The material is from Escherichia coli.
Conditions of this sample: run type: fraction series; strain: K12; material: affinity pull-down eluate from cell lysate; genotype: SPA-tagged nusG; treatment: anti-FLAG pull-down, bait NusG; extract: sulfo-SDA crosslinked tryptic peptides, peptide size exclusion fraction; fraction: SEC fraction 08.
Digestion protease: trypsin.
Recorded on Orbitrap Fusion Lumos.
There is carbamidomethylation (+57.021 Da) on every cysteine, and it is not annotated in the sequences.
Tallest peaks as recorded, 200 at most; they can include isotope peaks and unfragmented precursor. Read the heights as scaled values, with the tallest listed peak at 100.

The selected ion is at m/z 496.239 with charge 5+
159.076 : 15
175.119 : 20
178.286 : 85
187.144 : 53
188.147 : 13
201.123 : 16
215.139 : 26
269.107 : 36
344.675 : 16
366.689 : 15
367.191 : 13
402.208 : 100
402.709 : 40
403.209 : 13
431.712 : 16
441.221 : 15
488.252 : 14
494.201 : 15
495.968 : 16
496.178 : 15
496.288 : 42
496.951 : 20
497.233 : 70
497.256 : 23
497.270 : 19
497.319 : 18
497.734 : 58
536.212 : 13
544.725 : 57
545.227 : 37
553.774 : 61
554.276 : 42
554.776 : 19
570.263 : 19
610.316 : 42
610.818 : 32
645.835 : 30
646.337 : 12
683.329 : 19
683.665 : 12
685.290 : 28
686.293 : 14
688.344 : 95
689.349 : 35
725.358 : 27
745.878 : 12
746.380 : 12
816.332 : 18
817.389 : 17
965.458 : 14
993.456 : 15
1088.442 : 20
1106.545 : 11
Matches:
  MHAEGRPVDILAVTGNMDEEHR (high, 99%)
Molecular formula: C102H165N33O35S2 | Matched intensity: 40% | Backbone bonds with an ion: 12 of 21 | Organism: Escherichia coli
Annotated peaks:
m/z 175.119: y1
m/z 441.221: y3
m/z 570.263: y4
m/z 685.290: y5
m/z 816.332: y6
m/z 494.201: y8²⁺
m/z 1088.442: y9
m/z 544.725: y9²⁺
m/z 269.107: b2
m/z 993.456: b9
m/z 1106.545: b10
m/z 553.774: b10²⁺
m/z 610.316: b11²⁺
m/z 645.835: b12²⁺
m/z 536.212: y9-NH3²⁺
m/z 965.458: a9
m/z 159.076: TG internal
m/z 201.123: VT internal
m/z 545.227: y9²⁺+i
m/z 554.276: b10²⁺+i
m/z 554.776: b10²⁺+2i
m/z 610.818: b11²⁺+i
m/z 646.337: b12²⁺+i
m/z 686.293: y5+i